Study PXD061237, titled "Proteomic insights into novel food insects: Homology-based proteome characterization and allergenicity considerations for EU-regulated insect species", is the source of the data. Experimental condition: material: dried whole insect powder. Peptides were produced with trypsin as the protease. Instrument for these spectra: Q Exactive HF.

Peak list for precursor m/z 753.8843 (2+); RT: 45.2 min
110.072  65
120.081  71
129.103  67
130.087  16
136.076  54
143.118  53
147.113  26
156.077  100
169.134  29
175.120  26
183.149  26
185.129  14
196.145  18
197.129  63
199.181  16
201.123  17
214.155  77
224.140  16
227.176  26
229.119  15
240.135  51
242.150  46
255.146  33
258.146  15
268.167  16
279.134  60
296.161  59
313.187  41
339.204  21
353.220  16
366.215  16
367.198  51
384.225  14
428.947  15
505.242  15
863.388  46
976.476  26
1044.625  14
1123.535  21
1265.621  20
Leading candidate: QLAAFIGSVDSYVH
Estimated confidence: 99%
Molecular formula: C69H103N17O21
Mass error: +1.7 ppm
Matched intensity: 61%
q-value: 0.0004
From protein: Vitellogenin A (VgA, A0A1L5LBJ0)
Precursor neutral mass: 1505.754 Da
Order not fixed by the main ion series: Q1-L2, G7-D10, S11-Y12
Fragment annotation:
110.072  65 imm H
120.081  71 imm F
129.103  67 unassigned
130.087  16 unassigned
136.076  54 imm Y
143.118  53 unassigned
147.113  26 unassigned
156.077  100 y1
169.134  29 unassigned
175.120  26 unassigned
183.149  26 unassigned
185.129  14 internal LA
196.145  18 unassigned
197.129  63 unassigned
199.181  16 unassigned
201.123  17 unassigned
214.155  77 a2
224.140  16 b2-H2O
227.176  26 unassigned
229.119  15 unassigned
240.135  51 internal IGS-H2O
242.150  46 b2
255.146  33 y2
258.146  15 internal IGS
268.167  16 unassigned
279.134  60 unassigned
296.161  59 b3-NH3
313.187  41 b3
339.204  21 unassigned
353.220  16 unassigned
366.215  16 b4-H2O
367.198  51 b4-NH3
384.225  14 b4
428.947  15 unassigned
505.242  15 y4
863.388  46 y8
976.476  26 y9
1044.625  14 unassigned
1123.535  21 y10
1265.621  20 y12